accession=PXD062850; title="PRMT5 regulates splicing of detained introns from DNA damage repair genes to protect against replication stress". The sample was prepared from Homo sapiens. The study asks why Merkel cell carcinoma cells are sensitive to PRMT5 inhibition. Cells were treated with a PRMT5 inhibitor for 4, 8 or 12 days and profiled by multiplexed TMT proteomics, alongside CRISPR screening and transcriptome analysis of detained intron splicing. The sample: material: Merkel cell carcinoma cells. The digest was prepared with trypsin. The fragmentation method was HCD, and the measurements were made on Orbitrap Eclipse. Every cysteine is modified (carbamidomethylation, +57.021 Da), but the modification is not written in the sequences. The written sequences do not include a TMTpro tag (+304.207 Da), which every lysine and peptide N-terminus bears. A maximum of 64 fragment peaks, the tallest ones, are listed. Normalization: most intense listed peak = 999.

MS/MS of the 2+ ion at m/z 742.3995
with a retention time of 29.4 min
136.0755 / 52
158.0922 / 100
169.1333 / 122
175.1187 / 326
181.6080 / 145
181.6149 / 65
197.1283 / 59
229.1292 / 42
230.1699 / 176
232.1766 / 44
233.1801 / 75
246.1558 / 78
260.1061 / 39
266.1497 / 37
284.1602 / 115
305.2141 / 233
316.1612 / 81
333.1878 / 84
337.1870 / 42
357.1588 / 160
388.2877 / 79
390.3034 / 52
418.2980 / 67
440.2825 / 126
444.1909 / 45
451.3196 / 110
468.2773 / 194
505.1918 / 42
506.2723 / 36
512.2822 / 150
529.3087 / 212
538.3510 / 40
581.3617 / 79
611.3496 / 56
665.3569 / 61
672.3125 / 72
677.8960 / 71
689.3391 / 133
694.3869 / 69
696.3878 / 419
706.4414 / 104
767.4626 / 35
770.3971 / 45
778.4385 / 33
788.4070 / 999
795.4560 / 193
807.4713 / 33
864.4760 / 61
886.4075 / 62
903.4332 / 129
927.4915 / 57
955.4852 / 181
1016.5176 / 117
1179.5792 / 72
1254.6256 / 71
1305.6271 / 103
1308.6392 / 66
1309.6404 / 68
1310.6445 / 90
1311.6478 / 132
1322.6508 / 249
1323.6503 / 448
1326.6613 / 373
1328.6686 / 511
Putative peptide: YLDVCPVSAR - very strong, 99%
Chemical formula: C59[13C]7H107N15[15N]2O19S; Error: +1.3 ppm; Backbone bonds with an ion: 8 of 9; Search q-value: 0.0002; Protein match: Histone-lysine N-methyltransferase SETD1A (SETD1A, O15047); Protein positions: 1510-1519; Neutral mass: 1482.784 Da; Order not shown by the fragments: P6-V7
Marked peaks: y1 (175.1187), y2 (246.1558), y3 (333.1878), y5 (529.3087), y6 (689.3391), y7 (788.4070), y8 (903.4332), y9 (1016.5176), b1 (468.2773), b2 (581.3617), b3 (696.3878), b4 (795.4560), b5 (955.4852), y1-NH3 (158.0922), y2-NH3 (229.1292), y3-NH3 (316.1612), y5-NH3 (512.2822), y6-NH3 (672.3125), y7-H2O (770.3971), y8-NH3 (886.4075), a1 (440.2825), a4 (767.4626), a5 (927.4915), int PV-CO (169.1333), int PV (197.1283), int VC (260.1061), int PVS-H2O (266.1497), int PVS (284.1602), int VCP (357.1588), int CPVS (444.1909), Y immonium (136.0755), intact tag (305.2141)